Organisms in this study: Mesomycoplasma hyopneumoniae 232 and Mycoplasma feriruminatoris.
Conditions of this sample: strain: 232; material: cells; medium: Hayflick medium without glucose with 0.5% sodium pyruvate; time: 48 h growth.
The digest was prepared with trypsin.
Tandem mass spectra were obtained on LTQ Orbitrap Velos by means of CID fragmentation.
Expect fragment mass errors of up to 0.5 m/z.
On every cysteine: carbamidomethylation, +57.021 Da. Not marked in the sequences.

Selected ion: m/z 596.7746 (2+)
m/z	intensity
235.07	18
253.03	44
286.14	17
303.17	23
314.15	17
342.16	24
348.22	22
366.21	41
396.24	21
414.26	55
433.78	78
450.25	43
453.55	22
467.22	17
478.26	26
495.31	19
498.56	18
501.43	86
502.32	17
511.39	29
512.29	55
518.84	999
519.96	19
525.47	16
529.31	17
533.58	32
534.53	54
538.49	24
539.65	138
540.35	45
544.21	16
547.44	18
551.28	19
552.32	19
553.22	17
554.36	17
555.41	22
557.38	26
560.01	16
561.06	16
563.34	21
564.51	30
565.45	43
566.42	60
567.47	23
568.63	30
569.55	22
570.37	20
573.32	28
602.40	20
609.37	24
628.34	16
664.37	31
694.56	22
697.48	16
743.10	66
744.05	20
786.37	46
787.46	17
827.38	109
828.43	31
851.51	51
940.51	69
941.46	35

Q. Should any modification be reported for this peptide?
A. No, nothing to report.

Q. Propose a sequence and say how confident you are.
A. DHLYVDSESK (good, 90%)

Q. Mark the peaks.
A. y4 at 450.25, y6 at 664.37, y7 at 827.38, y7++ at 414.26, y8 at 940.51, y9++ at 539.65, b2 at 253.03, b3 at 366.21, b5 at 628.34, b3-H2O at 348.22, b4-H2O at 511.39, a4 at 501.43, y7 M+1 at 828.43

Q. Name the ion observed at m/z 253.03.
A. Assignment for m/z 253.03: b2, i.e. the first 2 residues (DH), charge 1+.

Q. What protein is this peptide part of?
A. DNA topoisomerase 1 (topA, Q601V4, Mesomycoplasma hyopneumoniae), residues 493 to 502.